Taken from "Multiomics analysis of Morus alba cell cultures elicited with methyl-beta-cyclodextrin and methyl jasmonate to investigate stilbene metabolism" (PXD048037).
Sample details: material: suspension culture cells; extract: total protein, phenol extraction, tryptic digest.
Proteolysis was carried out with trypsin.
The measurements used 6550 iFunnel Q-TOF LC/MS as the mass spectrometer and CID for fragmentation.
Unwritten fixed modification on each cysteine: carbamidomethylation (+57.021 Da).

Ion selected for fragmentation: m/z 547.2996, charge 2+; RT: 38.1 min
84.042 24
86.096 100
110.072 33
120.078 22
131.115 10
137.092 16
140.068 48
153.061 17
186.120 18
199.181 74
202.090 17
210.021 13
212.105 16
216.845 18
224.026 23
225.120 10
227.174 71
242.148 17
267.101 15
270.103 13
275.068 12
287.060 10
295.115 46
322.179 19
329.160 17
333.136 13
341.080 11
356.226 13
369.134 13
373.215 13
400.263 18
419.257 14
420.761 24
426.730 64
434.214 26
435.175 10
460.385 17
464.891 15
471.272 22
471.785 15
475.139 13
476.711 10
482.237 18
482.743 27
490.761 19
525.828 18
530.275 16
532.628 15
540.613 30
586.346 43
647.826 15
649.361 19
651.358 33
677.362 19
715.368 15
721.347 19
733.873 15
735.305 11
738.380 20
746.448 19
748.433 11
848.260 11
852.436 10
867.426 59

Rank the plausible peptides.
IQHEWRPK
Conf.: good, 85%
Competing matches: none of these (speculative, 15%)

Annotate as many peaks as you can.
400.263 is y3, 586.346 is y4, 852.436 is y6, 426.730 is y6(2+), 490.761 is y7(2+), 242.148 is b2, 482.237 is y7-NH3(2+), 225.120 is b2-NH3, 86.096 is immonium L/I, 110.072 is immonium H

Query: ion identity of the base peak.
The ion observed at m/z 86.096 is immonium L/I. It represents the immonium ion of leucine or isoleucine.

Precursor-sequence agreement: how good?
m/z calculated: 547.2987. Resulting error: +1.6 ppm.